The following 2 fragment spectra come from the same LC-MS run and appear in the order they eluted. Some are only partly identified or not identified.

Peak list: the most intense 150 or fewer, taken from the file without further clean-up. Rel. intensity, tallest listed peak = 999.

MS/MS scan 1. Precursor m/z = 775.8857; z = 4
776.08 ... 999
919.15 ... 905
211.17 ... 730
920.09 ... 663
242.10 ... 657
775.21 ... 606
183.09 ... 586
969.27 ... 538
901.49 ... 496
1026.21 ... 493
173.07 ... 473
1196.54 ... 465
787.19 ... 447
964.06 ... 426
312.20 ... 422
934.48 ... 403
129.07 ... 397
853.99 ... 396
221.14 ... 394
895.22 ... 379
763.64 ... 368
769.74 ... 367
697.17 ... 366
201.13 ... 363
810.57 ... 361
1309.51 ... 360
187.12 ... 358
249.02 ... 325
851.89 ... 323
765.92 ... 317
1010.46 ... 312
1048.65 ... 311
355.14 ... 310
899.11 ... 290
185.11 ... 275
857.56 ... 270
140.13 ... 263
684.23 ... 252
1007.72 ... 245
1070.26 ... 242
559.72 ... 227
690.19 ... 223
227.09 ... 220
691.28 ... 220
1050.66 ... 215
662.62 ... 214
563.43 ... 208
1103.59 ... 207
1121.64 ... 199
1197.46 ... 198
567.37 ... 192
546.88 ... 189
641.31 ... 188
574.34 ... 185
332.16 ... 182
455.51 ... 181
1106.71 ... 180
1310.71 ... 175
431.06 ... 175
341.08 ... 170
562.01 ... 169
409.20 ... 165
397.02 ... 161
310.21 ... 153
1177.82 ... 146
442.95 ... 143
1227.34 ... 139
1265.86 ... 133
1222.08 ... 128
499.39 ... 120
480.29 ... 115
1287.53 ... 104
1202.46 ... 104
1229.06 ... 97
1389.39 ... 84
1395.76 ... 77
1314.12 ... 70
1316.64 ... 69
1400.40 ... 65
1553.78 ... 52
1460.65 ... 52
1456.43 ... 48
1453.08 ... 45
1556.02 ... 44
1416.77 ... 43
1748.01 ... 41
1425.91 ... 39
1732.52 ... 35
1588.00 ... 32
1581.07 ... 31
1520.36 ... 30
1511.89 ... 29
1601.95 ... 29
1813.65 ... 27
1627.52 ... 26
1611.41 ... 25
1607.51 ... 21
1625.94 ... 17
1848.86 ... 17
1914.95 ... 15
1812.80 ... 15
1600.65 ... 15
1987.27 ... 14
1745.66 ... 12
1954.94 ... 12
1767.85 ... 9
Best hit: unidentified
Measured neutral mass: 3099.514 Da

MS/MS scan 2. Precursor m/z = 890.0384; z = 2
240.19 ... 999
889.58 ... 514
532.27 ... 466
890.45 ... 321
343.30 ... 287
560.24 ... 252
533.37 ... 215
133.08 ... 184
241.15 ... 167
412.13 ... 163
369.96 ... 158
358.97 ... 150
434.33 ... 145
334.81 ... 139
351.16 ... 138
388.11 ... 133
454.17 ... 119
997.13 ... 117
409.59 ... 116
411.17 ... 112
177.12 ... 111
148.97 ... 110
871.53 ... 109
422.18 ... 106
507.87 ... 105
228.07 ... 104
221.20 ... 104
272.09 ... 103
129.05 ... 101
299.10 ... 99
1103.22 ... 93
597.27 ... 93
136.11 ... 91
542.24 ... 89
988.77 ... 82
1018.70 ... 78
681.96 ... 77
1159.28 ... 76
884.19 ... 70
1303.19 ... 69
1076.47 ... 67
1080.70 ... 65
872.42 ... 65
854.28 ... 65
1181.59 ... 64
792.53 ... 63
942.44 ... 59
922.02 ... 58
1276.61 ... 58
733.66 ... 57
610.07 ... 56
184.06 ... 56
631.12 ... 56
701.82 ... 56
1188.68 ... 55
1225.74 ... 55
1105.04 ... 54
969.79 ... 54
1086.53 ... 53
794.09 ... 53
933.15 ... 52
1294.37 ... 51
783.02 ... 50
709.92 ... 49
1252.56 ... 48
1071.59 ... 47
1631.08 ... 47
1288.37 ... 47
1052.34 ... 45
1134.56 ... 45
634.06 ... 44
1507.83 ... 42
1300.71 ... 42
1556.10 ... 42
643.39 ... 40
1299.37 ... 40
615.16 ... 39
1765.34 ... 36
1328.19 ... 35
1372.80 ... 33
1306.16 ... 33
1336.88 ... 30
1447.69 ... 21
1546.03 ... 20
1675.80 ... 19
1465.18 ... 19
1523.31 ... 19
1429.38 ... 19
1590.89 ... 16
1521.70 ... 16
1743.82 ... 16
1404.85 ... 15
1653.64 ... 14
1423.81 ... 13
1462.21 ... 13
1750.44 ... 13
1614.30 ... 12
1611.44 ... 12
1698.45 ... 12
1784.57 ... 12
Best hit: not identified
Measured neutral mass: 1778.062 Da

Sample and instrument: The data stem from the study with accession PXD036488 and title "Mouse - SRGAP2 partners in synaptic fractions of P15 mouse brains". In terms of species, the sample is from Mus musculus. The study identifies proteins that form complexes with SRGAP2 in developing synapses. Sample conditions: strain: Swiss; material: brain synaptic membrane fraction; time: postnatal day 15; extract: co-immunoprecipitation, on-bead tryptic digest. Enzyme used for proteolysis: trypsin. MS/MS on Orbitrap Fusion, fragmentation by HCD. Fragment m/z values are accurate only to about 0.5.